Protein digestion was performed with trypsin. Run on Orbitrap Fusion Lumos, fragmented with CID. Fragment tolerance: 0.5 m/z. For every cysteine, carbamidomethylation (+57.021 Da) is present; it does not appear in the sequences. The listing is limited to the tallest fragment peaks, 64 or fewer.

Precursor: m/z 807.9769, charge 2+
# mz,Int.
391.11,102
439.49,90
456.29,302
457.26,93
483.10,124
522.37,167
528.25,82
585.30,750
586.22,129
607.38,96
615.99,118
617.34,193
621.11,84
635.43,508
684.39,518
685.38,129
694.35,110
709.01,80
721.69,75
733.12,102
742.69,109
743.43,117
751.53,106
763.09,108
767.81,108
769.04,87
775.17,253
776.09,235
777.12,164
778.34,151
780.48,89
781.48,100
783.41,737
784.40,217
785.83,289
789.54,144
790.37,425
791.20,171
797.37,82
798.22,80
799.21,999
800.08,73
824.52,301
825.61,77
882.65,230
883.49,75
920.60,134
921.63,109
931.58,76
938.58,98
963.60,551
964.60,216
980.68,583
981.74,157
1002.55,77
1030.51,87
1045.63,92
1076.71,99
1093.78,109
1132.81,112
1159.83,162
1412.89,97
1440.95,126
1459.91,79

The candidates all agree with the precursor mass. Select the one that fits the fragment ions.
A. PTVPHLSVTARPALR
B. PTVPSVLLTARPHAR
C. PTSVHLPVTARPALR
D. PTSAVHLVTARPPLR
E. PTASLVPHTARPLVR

Candidate C, PTSVHLPVTARPALR. How many b and y ions does each candidate match? 6 for A, 6 for B, 11 for C, 5 for D and 2 for E.

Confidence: 0.99
Marked peaks: y4 (456.29); y4 isotope (457.26); b5 (522.37); a6 (607.38); y11++ (615.99); b6-H2O (617.34); b6 (635.43); y13++ (709.01); precursor-H2O++ (799.21); y9-NH3 (963.60); y9-NH3 isotope (964.60); y9 (980.68); y9 isotope (981.74); y10-NH3 (1076.71); y10 (1093.78); b11 (1159.83); b14 (1440.95)